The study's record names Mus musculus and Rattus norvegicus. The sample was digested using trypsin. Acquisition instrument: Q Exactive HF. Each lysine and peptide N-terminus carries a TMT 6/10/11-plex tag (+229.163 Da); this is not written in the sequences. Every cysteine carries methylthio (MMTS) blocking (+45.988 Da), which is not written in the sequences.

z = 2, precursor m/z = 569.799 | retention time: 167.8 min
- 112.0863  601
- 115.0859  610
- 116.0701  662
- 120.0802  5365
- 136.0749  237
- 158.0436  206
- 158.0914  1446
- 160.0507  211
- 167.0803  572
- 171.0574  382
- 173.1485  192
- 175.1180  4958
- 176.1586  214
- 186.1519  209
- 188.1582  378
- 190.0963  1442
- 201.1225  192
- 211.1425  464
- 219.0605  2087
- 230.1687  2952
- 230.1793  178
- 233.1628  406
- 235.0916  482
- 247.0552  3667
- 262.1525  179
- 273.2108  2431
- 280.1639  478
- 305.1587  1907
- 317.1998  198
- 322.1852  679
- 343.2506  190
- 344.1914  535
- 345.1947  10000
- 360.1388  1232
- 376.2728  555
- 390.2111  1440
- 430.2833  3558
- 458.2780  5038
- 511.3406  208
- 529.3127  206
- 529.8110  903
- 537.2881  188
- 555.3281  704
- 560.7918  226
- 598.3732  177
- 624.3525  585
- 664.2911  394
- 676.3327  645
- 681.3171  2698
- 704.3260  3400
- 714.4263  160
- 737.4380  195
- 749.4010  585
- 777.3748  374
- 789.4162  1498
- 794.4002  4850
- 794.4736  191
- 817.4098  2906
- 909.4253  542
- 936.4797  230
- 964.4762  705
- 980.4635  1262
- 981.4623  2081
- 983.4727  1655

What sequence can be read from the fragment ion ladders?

Converting the precursor at m/z 569.799 (2+) to neutral mass gives 1137.583 Da.

From a start of water plus a proton (19.018), the y ions read from the C-terminal end:
y1 175.1180: +156.1002 = R
y2 322.1852: +147.0672 = F
y(n) 681.3171: +359.1319 = a gap, left open
y(n) 794.4002: +113.0831 = L/I
Subtracting the last y ion from MH+: 344.19 = D with the terminal +229.16

b ladder, starting at 1.007 for a proton, read from the N-terminus:
b1 345.1947: +344.1874 = D with the terminal +229.16
b2 458.2780: +113.0833 = L/I
b3 555.3281: +97.0501 = P
b4 704.3260: +148.9979 = C(+45.99)
b5 817.4098: +113.0838 = L/I
b6 964.4762: +147.0664 = F
MH+ less water exceeds the last b ion by 156.10, corresponding to R

The spectrum is assigned to DIPCIFR, calculated mass 1137.588 Da. Note that the steps do not separate L from I.

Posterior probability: 0.99
Ion assignments: 112.0863 is imm(R-NH3) | 120.0802 is imm(F) | 158.0914 is y1-NH3 | 175.1180 is y1 | 211.1425 is internal-IP | 219.0605 is internal-PC-CO | 230.1687 is tag ion | 247.0552 is internal-PC | 305.1587 is y2-NH3 | 317.1998 is a1 | 322.1852 is y2 | 345.1947 is b1 | 360.1388 is internal-IPC | 430.2833 is a2 | 458.2780 is b2 | 555.3281 is b3 | 560.7918 is p-H2O++ | 664.2911 is y5-NH3 | 676.3327 is a4 | 681.3171 is y5 | 704.3260 is b4 | 777.3748 is y6-NH3 | 789.4162 is a5 | 794.4002 is y6 | 817.4098 is b5 | 936.4797 is a6 | 964.4762 is b6